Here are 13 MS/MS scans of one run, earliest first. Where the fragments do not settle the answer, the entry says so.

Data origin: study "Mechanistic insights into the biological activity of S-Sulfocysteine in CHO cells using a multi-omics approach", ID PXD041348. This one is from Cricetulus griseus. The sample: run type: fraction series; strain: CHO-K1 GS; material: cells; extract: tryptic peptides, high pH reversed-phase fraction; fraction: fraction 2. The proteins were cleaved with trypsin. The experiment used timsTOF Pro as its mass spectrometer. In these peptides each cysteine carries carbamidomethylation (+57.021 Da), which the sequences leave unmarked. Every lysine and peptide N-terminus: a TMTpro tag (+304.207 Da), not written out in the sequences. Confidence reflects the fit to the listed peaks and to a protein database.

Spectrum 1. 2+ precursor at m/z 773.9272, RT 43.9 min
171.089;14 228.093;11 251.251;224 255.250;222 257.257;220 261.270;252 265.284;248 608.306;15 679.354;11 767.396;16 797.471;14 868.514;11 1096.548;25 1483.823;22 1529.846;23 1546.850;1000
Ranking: {"SESAASSTAK": 0.90}
Monoisotopic mass: 1545.8495 Da
What each peak is:
171.089;14 [unknown] 228.093;11 [unknown] 251.251;224 [unknown] 255.250;222 [unknown] 257.257;220 [unknown] 261.270;252 [unknown] 265.284;248 [unknown] 608.306;15 [unknown] 679.354;11 [b4] 767.396;16 [unknown] 797.471;14 [y5] 868.514;11 [y6] 1096.548;25 [b9] 1483.823;22 [unknown] 1529.846;23 [unknown] 1546.850;1000 [p]

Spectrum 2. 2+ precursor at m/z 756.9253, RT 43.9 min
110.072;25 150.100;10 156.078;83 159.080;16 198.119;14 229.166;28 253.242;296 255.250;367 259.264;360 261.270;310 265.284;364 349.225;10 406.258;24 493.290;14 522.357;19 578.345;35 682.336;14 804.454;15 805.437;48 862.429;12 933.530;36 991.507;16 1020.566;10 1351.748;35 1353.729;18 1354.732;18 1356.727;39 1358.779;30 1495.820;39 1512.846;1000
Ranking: {"TSSPQGEAK": 0.90}
Monoisotopic mass: 1511.8441 Da
What each peak is:
110.072;25 [unknown] 150.100;10 [unknown] 156.078;83 [unknown] 159.080;16 [unknown] 198.119;14 [unknown] 229.166;28 [unknown] 253.242;296 [unknown] 255.250;367 [unknown] 259.264;360 [unknown] 261.270;310 [unknown] 265.284;364 [unknown] 349.225;10 [unknown] 406.258;24 [b1] 493.290;14 [b2] 522.357;19 [y2] 578.345;35 [unknown] 682.336;14 [unknown] 804.454;15 [unknown] 805.437;48 [b5] 862.429;12 [unknown] 933.530;36 [y6] 991.507;16 [b7] 1020.566;10 [y7] 1351.748;35 [unknown] 1353.729;18 [unknown] 1354.732;18 [unknown] 1356.727;39 [unknown] 1358.779;30 [unknown] 1495.820;39 [unknown] 1512.846;1000 [p]

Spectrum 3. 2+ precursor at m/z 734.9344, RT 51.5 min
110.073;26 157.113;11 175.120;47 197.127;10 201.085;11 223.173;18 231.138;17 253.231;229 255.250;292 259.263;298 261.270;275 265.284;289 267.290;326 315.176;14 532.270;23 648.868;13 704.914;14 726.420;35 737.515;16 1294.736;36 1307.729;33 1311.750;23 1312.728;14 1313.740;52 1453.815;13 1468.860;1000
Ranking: {"KAEELDR": 0.80, "KEALEDR": 0.05}
More than one peptide fits the precursor and some of the fragments.
What each peak is, assuming the first:
110.073;26 [unknown] 157.113;11 [unknown] 175.120;47 [y1] 197.127;10 [unknown] 201.085;11 [unknown] 223.173;18 [unknown] 231.138;17 [unknown] 253.231;229 [unknown] 255.250;292 [unknown] 259.263;298 [unknown] 261.270;275 [unknown] 265.284;289 [unknown] 267.290;326 [unknown] 315.176;14 [unknown] 532.270;23 [y4] 648.868;13 [unknown] 704.914;14 [unknown] 726.420;35 [p-NH3^2] 737.515;16 [b1] 1294.736;36 [b6] 1307.729;33 [unknown] 1311.750;23 [unknown] 1312.728;14 [unknown] 1313.740;52 [unknown] 1453.815;13 [unknown] 1468.860;1000 [p]

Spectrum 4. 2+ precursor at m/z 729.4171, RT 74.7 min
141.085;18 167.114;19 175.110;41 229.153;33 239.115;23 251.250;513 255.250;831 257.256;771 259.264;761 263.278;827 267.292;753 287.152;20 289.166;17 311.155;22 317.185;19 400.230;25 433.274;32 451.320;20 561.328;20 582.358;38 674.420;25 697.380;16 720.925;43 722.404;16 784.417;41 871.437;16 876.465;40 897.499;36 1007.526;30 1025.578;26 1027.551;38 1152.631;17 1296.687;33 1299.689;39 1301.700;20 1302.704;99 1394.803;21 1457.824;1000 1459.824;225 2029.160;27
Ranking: {"QQLSDMK": 0.90}
Monoisotopic mass: 1456.8205 Da
What each peak is:
141.085;18 [unknown] 167.114;19 [unknown] 175.110;41 [unknown] 229.153;33 [unknown] 239.115;23 [unknown] 251.250;513 [unknown] 255.250;831 [unknown] 257.256;771 [unknown] 259.264;761 [unknown] 263.278;827 [unknown] 267.292;753 [unknown] 287.152;20 [unknown] 289.166;17 [unknown] 311.155;22 [unknown] 317.185;19 [unknown] 400.230;25 [unknown] 433.274;32 [b1] 451.320;20 [y1] 561.328;20 [b2] 582.358;38 [y2] 674.420;25 [b3] 697.380;16 [y3] 720.925;43 [unknown] 722.404;16 [unknown] 784.417;41 [y4] 871.437;16 [unknown] 876.465;40 [b5] 897.499;36 [y5] 1007.526;30 [b6] 1025.578;26 [y6] 1027.551;38 [unknown] 1152.631;17 [unknown] 1296.687;33 [unknown] 1299.689;39 [unknown] 1301.700;20 [unknown] 1302.704;99 [unknown] 1394.803;21 [unknown] 1457.824;1000 [p] 1459.824;225 [unknown] 2029.160;27 [unknown]

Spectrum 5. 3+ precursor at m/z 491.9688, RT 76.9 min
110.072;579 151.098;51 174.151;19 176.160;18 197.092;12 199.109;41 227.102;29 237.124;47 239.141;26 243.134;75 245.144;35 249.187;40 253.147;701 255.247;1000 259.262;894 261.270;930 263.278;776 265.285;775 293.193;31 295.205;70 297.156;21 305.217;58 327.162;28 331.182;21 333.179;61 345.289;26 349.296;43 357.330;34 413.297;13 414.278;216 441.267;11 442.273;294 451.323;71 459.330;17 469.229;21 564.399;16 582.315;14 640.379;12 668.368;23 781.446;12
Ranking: {"HPELEIK": 0.98}
Monoisotopic mass: 1472.8848 Da
What each peak is:
110.072;579 [imm(H)] 151.098;51 [unknown] 174.151;19 [unknown] 176.160;18 [unknown] 197.092;12 [unknown] 199.109;41 [unknown] 227.102;29 [unknown] 237.124;47 [unknown] 239.141;26 [unknown] 243.134;75 [unknown] 245.144;35 [unknown] 249.187;40 [unknown] 253.147;701 [unknown] 255.247;1000 [unknown] 259.262;894 [unknown] 261.270;930 [unknown] 263.278;776 [unknown] 265.285;775 [unknown] 293.193;31 [unknown] 295.205;70 [unknown] 297.156;21 [unknown] 305.217;58 [unknown] 327.162;28 [unknown] 331.182;21 [unknown] 333.179;61 [unknown] 345.289;26 [unknown] 349.296;43 [unknown] 357.330;34 [unknown] 413.297;13 [unknown] 414.278;216 [a1] 441.267;11 [unknown] 442.273;294 [b1] 451.323;71 [y1] 459.330;17 [unknown] 469.229;21 [unknown] 564.399;16 [y2] 582.315;14 [unknown] 640.379;12 [a3] 668.368;23 [b3] 781.446;12 [b4]

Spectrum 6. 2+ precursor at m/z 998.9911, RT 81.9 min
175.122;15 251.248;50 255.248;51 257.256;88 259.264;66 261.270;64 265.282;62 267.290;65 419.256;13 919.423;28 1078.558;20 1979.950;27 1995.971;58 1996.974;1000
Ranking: {"NPCQDPYVLTSENR": 0.60}
What each peak is:
175.122;15 [y1] 251.248;50 [unknown] 255.248;51 [unknown] 257.256;88 [unknown] 259.264;66 [unknown] 261.270;64 [unknown] 265.282;62 [unknown] 267.290;65 [unknown] 419.256;13 [b1] 919.423;28 [b5] 1078.558;20 [y9] 1979.950;27 [unknown] 1995.971;58 [unknown] 1996.974;1000 [p]

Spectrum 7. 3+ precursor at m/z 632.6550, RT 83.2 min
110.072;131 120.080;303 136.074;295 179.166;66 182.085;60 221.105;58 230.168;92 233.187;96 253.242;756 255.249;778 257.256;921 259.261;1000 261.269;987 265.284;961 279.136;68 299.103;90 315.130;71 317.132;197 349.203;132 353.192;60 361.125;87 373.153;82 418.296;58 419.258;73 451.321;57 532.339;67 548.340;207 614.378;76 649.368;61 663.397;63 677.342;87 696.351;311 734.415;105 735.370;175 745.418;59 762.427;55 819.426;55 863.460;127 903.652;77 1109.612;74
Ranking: {"INQESDCMYK": 0.90}
Monoisotopic mass: 1894.9414 Da
What each peak is:
110.072;131 [unknown] 120.080;303 [unknown] 136.074;295 [imm(Y)] 179.166;66 [unknown] 182.085;60 [unknown] 221.105;58 [unknown] 230.168;92 [unknown] 233.187;96 [unknown] 253.242;756 [unknown] 255.249;778 [unknown] 257.256;921 [unknown] 259.261;1000 [unknown] 261.269;987 [unknown] 265.284;961 [unknown] 279.136;68 [unknown] 299.103;90 [unknown] 315.130;71 [unknown] 317.132;197 [unknown] 349.203;132 [unknown] 353.192;60 [unknown] 361.125;87 [unknown] 373.153;82 [unknown] 418.296;58 [b1] 419.258;73 [unknown] 451.321;57 [y1] 532.339;67 [b2] 548.340;207 [unknown] 614.378;76 [y2] 649.368;61 [unknown] 663.397;63 [unknown] 677.342;87 [unknown] 696.351;311 [unknown] 734.415;105 [unknown] 735.370;175 [unknown] 745.418;59 [y3] 762.427;55 [unknown] 819.426;55 [unknown] 863.460;127 [unknown] 903.652;77 [unknown] 1109.612;74 [unknown]

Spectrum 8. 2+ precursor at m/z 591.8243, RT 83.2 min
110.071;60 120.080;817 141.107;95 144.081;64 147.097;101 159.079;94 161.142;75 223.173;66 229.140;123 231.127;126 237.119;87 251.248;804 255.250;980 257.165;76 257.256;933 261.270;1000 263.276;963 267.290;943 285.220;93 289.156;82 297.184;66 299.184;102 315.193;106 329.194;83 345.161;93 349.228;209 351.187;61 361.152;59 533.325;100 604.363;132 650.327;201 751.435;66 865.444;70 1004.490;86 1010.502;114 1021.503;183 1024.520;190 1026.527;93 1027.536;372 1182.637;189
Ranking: {"LDAFQER": 0.90}
Monoisotopic mass: 1181.6365 Da
What each peak is:
110.071;60 [unknown] 120.080;817 [imm(F)] 141.107;95 [unknown] 144.081;64 [unknown] 147.097;101 [unknown] 159.079;94 [unknown] 161.142;75 [unknown] 223.173;66 [unknown] 229.140;123 [unknown] 231.127;126 [unknown] 237.119;87 [unknown] 251.248;804 [unknown] 255.250;980 [unknown] 257.165;76 [unknown] 257.256;933 [unknown] 261.270;1000 [unknown] 263.276;963 [unknown] 267.290;943 [unknown] 285.220;93 [unknown] 289.156;82 [unknown] 297.184;66 [unknown] 299.184;102 [unknown] 315.193;106 [unknown] 329.194;83 [unknown] 345.161;93 [unknown] 349.228;209 [unknown] 351.187;61 [unknown] 361.152;59 [unknown] 533.325;100 [b2] 604.363;132 [b3] 650.327;201 [y5] 751.435;66 [b4] 865.444;70 [unknown] 1004.490;86 [unknown] 1010.502;114 [unknown] 1021.503;183 [unknown] 1024.520;190 [unknown] 1026.527;93 [unknown] 1027.536;372 [unknown] 1182.637;189 [p]

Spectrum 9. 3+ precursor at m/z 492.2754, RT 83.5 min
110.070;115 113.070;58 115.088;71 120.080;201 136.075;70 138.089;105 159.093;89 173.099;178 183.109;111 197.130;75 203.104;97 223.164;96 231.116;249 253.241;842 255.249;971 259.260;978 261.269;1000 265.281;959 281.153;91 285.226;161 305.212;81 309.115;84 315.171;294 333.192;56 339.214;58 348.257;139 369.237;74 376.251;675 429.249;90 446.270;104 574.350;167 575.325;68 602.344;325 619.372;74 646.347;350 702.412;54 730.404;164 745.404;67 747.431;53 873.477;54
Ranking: {"APEQVAEIASR": 0.99}
Monoisotopic mass: 1473.8112 Da
What each peak is:
110.070;115 [unknown] 113.070;58 [unknown] 115.088;71 [unknown] 120.080;201 [unknown] 136.075;70 [unknown] 138.089;105 [unknown] 159.093;89 [unknown] 173.099;178 [unknown] 183.109;111 [unknown] 197.130;75 [unknown] 203.104;97 [unknown] 223.164;96 [unknown] 231.116;249 [unknown] 253.241;842 [unknown] 255.249;971 [unknown] 259.260;978 [unknown] 261.269;1000 [unknown] 265.281;959 [unknown] 281.153;91 [unknown] 285.226;161 [unknown] 305.212;81 [tag ion] 309.115;84 [unknown] 315.171;294 [y6-NH3^2] 333.192;56 [y3] 339.214;58 [unknown] 348.257;139 [a1] 369.237;74 [unknown] 376.251;675 [b1] 429.249;90 [y4-NH3] 446.270;104 [y4] 574.350;167 [a3] 575.325;68 [unknown] 602.344;325 [b3] 619.372;74 [unknown] 646.347;350 [y6] 702.412;54 [a4] 730.404;164 [b4] 745.404;67 [unknown] 747.431;53 [unknown] 873.477;54 [y8]

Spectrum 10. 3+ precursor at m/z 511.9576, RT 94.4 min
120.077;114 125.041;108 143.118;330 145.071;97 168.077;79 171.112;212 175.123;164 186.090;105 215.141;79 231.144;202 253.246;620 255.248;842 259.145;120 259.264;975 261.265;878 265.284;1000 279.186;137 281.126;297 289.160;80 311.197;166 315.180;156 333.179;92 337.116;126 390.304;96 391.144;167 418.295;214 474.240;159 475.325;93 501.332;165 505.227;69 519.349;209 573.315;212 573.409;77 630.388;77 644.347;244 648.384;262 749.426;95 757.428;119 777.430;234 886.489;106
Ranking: {"LTEELAVANNR": 0.99}
Monoisotopic mass: 1532.8483 Da
What each peak is:
120.077;114 [unknown] 125.041;108 [unknown] 143.118;330 [unknown] 145.071;97 [unknown] 168.077;79 [unknown] 171.112;212 [unknown] 175.123;164 [unknown] 186.090;105 [unknown] 215.141;79 [unknown] 231.144;202 [unknown] 253.246;620 [unknown] 255.248;842 [unknown] 259.145;120 [unknown] 259.264;975 [unknown] 261.265;878 [unknown] 265.284;1000 [unknown] 279.186;137 [unknown] 281.126;297 [unknown] 289.160;80 [y2] 311.197;166 [unknown] 315.180;156 [unknown] 333.179;92 [unknown] 337.116;126 [unknown] 390.304;96 [a1] 391.144;167 [unknown] 418.295;214 [b1] 474.240;159 [y4] 475.325;93 [unknown] 501.332;165 [b2-H2O] 505.227;69 [unknown] 519.349;209 [b2] 573.315;212 [y5] 573.409;77 [unknown] 630.388;77 [b3-H2O] 644.347;244 [y6] 648.384;262 [b3] 749.426;95 [unknown] 757.428;119 [y7] 777.430;234 [b4] 886.489;106 [y8]

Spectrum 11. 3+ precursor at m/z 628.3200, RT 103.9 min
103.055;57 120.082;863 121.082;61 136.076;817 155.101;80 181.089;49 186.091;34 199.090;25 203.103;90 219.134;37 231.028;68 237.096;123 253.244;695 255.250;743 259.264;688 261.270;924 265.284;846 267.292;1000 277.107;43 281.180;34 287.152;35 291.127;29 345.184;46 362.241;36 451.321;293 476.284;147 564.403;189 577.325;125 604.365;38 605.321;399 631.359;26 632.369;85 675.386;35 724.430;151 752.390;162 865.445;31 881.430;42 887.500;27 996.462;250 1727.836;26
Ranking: {"GNEFEDYCLK": 0.99}
Monoisotopic mass: 1881.9428 Da
What each peak is:
103.055;57 [unknown] 120.082;863 [imm(F)] 121.082;61 [unknown] 136.076;817 [imm(Y)] 155.101;80 [unknown] 181.089;49 [unknown] 186.091;34 [unknown] 199.090;25 [unknown] 203.103;90 [unknown] 219.134;37 [unknown] 231.028;68 [unknown] 237.096;123 [unknown] 253.244;695 [unknown] 255.250;743 [unknown] 259.264;688 [unknown] 261.270;924 [unknown] 265.284;846 [unknown] 267.292;1000 [unknown] 277.107;43 [unknown] 281.180;34 [unknown] 287.152;35 [unknown] 291.127;29 [unknown] 345.184;46 [unknown] 362.241;36 [b1] 451.321;293 [y1] 476.284;147 [b2] 564.403;189 [y2] 577.325;125 [a3] 604.365;38 [unknown] 605.321;399 [b3] 631.359;26 [unknown] 632.369;85 [unknown] 675.386;35 [unknown] 724.430;151 [y3] 752.390;162 [b4] 865.445;31 [unknown] 881.430;42 [b5] 887.500;27 [y4] 996.462;250 [b6] 1727.836;26 [unknown]

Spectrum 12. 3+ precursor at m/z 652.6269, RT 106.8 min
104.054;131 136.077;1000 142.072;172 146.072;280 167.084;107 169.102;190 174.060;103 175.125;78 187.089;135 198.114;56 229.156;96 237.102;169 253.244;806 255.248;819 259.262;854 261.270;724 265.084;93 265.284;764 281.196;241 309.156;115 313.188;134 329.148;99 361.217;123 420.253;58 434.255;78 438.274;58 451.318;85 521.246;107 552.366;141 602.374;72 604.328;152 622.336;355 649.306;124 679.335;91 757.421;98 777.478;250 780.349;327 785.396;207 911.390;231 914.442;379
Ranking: {"ETSYEMMMQCVSR": 0.99}
Monoisotopic mass: 1954.8582 Da
What each peak is:
104.054;131 [imm(M)] 136.077;1000 [imm(Y)] 142.072;172 [unknown] 146.072;280 [unknown] 167.084;107 [unknown] 169.102;190 [unknown] 174.060;103 [unknown] 175.125;78 [unknown] 187.089;135 [unknown] 198.114;56 [unknown] 229.156;96 [unknown] 237.102;169 [unknown] 253.244;806 [unknown] 255.248;819 [unknown] 259.262;854 [unknown] 261.270;724 [unknown] 265.084;93 [unknown] 265.284;764 [unknown] 281.196;241 [unknown] 309.156;115 [unknown] 313.188;134 [unknown] 329.148;99 [unknown] 361.217;123 [y3] 420.253;58 [unknown] 434.255;78 [b1] 438.274;58 [unknown] 451.318;85 [unknown] 521.246;107 [y4] 552.366;141 [unknown] 602.374;72 [unknown] 604.328;152 [b3-H2O] 622.336;355 [b3] 649.306;124 [y5] 679.335;91 [unknown] 757.421;98 [unknown] 777.478;250 [unknown] 780.349;327 [y6] 785.396;207 [b4] 911.390;231 [y7] 914.442;379 [b5]

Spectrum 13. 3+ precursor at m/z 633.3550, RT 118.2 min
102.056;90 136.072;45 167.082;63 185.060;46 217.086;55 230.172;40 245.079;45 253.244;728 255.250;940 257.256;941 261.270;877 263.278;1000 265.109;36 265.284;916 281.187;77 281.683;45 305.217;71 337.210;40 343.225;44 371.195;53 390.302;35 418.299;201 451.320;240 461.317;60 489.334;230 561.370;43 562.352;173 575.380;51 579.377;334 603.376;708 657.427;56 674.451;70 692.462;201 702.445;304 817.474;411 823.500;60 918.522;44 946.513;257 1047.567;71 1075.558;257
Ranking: {"LANVDEEMLQK": 0.99}
Monoisotopic mass: 1897.0476 Da
What each peak is:
102.056;90 [imm(E)] 136.072;45 [unknown] 167.082;63 [unknown] 185.060;46 [unknown] 217.086;55 [unknown] 230.172;40 [unknown] 245.079;45 [unknown] 253.244;728 [unknown] 255.250;940 [unknown] 257.256;941 [unknown] 261.270;877 [unknown] 263.278;1000 [unknown] 265.109;36 [unknown] 265.284;916 [unknown] 281.187;77 [unknown] 281.683;45 [y2-NH3^2] 305.217;71 [unknown] 337.210;40 [unknown] 343.225;44 [unknown] 371.195;53 [unknown] 390.302;35 [a1] 418.299;201 [b1] 451.320;240 [y1] 461.317;60 [unknown] 489.334;230 [b2] 561.370;43 [y2-H2O] 562.352;173 [y2-NH3] 575.380;51 [a3] 579.377;334 [y2] 603.376;708 [b3] 657.427;56 [unknown] 674.451;70 [y3-H2O] 692.462;201 [y3] 702.445;304 [b4] 817.474;411 [b5] 823.500;60 [y4] 918.522;44 [a6] 946.513;257 [b6] 1047.567;71 [a7] 1075.558;257 [b7]